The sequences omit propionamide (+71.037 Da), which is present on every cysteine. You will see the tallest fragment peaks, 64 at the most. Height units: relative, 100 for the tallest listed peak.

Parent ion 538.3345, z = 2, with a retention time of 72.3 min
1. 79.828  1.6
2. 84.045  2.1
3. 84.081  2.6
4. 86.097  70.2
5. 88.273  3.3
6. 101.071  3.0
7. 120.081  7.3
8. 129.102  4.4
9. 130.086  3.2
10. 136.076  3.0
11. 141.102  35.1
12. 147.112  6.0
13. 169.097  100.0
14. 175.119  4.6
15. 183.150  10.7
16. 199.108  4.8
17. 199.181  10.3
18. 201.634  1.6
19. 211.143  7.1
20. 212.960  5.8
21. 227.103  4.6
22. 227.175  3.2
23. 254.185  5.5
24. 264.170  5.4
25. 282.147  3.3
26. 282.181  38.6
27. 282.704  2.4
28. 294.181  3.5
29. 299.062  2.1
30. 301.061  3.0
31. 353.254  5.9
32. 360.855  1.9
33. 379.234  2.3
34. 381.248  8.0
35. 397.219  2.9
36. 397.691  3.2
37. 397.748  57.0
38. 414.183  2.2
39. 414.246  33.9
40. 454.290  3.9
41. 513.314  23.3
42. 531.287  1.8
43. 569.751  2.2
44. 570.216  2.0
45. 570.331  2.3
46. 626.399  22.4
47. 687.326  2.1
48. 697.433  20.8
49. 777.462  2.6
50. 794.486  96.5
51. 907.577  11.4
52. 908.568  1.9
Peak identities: y1 at 175.119, y4 at 414.246, y5 at 513.314, y6 at 626.399, y7 at 697.433, y8 at 794.486, y8^2+ at 397.748, y9 at 907.577, y9^2+ at 454.290, b2 at 169.097, b3 at 282.181, b4 at 379.234, y4-NH3 at 397.219, y8-NH3 at 777.462, b3-H2O at 264.170, a2 at 141.102, a3 at 254.185, int(PL-CO) at 183.150, int(PL) at 211.143, int(PAIV) at 381.248, immonium L/I at 86.097
Top hit: APLPAIVPAAR - 0.99
Elemental formula: C50H86N14O12 | Calculated mass: 1074.6550 Da | Precursor error: -0.5 ppm | Intensity explained: 84% | Bond coverage: 7 of 10 | Protein match: Acyl-protein thioesterase 1 (LYPLA1, Q3MHR0) | Residues: 8-18 | Species: Bos taurus | Cleavage: one end was not made by the enzyme | Order taken from the database: A1-P2, P8-A10

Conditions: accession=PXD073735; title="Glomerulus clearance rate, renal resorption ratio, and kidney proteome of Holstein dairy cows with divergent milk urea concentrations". Species of origin: Bos taurus. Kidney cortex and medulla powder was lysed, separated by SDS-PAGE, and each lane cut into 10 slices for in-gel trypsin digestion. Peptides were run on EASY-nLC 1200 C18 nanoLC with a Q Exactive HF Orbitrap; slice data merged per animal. Sample details: strain: German Holstein; material: kidney cortex and medulla; medium: total mixed ration, 15% crude protein. Enzyme: trypsin. Spectrometer: Q Exactive HF.